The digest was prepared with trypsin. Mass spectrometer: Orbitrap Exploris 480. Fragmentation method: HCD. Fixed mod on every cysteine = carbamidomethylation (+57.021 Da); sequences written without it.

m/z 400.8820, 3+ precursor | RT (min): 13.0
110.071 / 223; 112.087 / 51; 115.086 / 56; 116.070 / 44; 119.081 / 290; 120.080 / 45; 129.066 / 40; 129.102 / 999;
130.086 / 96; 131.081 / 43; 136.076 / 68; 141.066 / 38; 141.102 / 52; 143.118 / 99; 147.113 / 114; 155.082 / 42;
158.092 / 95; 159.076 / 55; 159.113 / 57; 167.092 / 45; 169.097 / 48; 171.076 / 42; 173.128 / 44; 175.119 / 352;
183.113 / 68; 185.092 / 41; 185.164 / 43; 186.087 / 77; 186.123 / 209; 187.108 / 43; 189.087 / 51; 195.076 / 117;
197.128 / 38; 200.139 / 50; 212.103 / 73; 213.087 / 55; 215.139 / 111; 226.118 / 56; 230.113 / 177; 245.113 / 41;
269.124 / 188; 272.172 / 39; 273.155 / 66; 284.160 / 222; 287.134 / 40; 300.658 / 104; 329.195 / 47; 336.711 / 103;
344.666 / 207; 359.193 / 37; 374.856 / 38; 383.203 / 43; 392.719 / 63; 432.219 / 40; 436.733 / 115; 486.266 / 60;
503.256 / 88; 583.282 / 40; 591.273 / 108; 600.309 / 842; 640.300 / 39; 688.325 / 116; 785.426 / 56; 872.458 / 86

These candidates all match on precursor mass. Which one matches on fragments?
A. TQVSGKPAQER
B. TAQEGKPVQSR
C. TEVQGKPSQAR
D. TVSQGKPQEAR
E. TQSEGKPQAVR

Pick A, TQVSGKPAQER. A count of matched b and y ions gives 10 for A, 1 for B, 1 for C, 5 for D and 3 for E.

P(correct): 99%
Ion assignments: 175.119 is y1, 432.219 is y3, 503.256 is y4, 600.309 is y5, 300.658 is y5²⁺, 785.426 is y7, 872.458 is y8, 436.733 is y8²⁺, 486.266 is y9²⁺, 230.113 is b2, 158.092 is y1-NH3, 287.134 is y2-NH3, 583.282 is y5-NH3, 212.103 is b2-H2O, 213.087 is b2-NH3, 273.155 is internal SGK, 112.087 is immonium R-NH3